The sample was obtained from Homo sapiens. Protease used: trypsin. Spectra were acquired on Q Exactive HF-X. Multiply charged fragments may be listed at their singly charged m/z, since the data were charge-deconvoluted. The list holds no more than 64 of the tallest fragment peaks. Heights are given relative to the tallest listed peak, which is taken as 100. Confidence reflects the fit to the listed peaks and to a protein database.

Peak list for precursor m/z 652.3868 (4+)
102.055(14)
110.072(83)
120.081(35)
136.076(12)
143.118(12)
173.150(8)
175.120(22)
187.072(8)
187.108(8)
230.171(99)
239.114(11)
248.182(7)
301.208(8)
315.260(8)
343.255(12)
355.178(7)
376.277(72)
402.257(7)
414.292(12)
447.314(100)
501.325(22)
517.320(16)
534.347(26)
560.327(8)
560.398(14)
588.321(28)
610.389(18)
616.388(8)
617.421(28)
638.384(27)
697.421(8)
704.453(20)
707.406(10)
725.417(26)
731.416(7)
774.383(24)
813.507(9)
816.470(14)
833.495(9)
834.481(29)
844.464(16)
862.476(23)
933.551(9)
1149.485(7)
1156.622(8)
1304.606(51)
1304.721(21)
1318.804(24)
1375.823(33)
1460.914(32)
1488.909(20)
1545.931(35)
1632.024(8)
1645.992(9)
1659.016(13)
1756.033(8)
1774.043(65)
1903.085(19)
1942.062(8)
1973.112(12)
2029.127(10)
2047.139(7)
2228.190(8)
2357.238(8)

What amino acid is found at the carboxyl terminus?
K (lysine).

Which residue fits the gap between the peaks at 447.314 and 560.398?
The gap is 113.084, which matches leucine or isoleucine (L/I), residue mass 113.084.

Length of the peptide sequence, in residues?
Length: 19 residues.

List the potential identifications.
(tmt)-IASHSHVK(tmt)GLGLDESGLAK(tmt), probability 99%

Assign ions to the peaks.
447.314 y2, 230.171 intact tag, 110.072 immonium H, 376.277 y1, 1774.043 b13, 1545.931 b11, 1375.823 b9, 1460.914 a10, 834.481 a6, 617.421 y4, 638.384 b4, 725.417 b5, 1318.804 b8, 862.476 b6, 501.325 b3, 1488.909 b10, 704.453 y5, 1903.085 b14, 610.389 a4, 844.464 b6-H2O, 816.470 y6-NH3, 560.398 y3, 102.055 immonium E, 1659.016 b12, 343.255 b1, 414.292 b2, 707.406 b5-H2O, 2029.127 b16-H2O, 833.495 y6, 1645.992 y12, 697.421 a5, 1756.033 b13-H2O, 315.260 a1, 2047.139 b16